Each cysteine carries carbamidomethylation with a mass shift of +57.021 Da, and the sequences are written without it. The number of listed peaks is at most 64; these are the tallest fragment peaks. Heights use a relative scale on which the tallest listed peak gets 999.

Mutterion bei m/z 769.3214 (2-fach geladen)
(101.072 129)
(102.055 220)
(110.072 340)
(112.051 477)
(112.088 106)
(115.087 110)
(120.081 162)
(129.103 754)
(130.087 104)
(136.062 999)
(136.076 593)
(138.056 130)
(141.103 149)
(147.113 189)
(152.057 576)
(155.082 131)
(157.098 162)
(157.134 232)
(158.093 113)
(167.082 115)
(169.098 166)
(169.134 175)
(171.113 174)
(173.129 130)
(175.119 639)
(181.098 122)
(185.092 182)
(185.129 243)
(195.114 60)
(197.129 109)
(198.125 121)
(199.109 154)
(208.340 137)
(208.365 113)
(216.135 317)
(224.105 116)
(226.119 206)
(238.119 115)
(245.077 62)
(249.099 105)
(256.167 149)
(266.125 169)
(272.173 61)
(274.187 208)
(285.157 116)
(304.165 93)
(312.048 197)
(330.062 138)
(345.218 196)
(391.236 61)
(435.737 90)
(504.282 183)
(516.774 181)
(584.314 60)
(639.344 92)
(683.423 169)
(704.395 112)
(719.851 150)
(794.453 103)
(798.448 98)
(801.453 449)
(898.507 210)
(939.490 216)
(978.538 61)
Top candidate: ALAM[+15.9949]S[+79.9663]S[+79.9663]PSLTVER, 99%
Modified residues: oxidation on M4, phosphorylation on S5 and phosphorylation on S6; Molecular formula: C57H102N16O27P2S; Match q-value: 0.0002; Measured neutral mass: 1536.628 Da; Residues the ladder does not order: A1-L2, M4-S6, S8-L9, T10-V11
Annotated peaks:
175.119	y1 +R
304.165	y2 +E
504.282	y4 +TV
704.395	y6 +SL
801.453	y7 +P
185.129	b2 +AL
256.167	b3 +A
158.093	y1-17
435.737	y8-98(2+)
157.134	a2
102.055	imm E
112.088	imm R-17

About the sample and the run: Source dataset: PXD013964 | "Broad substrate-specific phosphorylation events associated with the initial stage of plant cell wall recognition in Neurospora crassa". The sample originates from Neurospora crassa. Sample details: strain: FGSC 2489; genotype: wild type; medium: Vogel's salts, pre-grown on 2% sucrose; treatment: cellobiose; dose: 0.5%; time: 2 minute; extract: IMAC phosphopeptide enrichment. Proteins were digested with trypsin. Instrument of acquisition: Q Exactive.